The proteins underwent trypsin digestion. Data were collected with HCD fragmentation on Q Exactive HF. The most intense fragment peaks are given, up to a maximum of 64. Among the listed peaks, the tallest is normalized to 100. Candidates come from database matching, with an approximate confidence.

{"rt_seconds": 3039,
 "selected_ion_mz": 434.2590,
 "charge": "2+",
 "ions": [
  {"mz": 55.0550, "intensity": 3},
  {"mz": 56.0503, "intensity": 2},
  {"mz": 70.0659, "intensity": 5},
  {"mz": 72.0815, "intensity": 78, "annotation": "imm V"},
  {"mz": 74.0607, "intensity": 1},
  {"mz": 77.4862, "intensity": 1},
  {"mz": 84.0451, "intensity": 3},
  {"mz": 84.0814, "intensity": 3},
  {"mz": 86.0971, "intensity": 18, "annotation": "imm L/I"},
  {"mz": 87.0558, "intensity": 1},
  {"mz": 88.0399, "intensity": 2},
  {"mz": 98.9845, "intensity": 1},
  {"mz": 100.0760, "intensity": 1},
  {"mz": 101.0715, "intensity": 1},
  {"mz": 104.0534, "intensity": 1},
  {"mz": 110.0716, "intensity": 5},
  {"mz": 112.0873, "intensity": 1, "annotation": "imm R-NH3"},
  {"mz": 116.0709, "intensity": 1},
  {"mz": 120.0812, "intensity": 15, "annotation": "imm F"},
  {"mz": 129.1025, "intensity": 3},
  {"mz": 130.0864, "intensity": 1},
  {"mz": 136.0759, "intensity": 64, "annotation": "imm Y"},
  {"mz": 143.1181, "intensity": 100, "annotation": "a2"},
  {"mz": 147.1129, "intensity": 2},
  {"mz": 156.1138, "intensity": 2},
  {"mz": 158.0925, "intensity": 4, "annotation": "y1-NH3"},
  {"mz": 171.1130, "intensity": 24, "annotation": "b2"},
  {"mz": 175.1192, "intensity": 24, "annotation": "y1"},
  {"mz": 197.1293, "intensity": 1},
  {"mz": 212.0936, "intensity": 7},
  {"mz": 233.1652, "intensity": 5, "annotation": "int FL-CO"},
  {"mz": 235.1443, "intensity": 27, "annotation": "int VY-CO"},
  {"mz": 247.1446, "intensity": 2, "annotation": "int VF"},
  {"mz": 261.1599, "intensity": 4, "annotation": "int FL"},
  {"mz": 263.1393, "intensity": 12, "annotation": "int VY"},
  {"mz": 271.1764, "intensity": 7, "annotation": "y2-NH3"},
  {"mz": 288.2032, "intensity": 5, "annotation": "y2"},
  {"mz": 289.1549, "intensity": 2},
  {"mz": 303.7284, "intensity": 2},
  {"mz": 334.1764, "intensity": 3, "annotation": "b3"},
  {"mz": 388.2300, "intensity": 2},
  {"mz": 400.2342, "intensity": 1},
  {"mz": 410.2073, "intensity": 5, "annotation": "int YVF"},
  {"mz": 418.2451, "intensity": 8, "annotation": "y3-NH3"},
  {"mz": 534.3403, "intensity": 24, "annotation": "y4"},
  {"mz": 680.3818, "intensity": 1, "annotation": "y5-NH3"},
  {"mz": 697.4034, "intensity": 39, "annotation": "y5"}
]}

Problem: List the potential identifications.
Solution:
  AVYVFLR, probability 0.95

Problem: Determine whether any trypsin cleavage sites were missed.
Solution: The peptide contains none.

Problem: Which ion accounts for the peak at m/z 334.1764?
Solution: The ion b3 gives the peak at m/z 334.1764; it corresponds to the first 3 residues (AVY), charge 1+.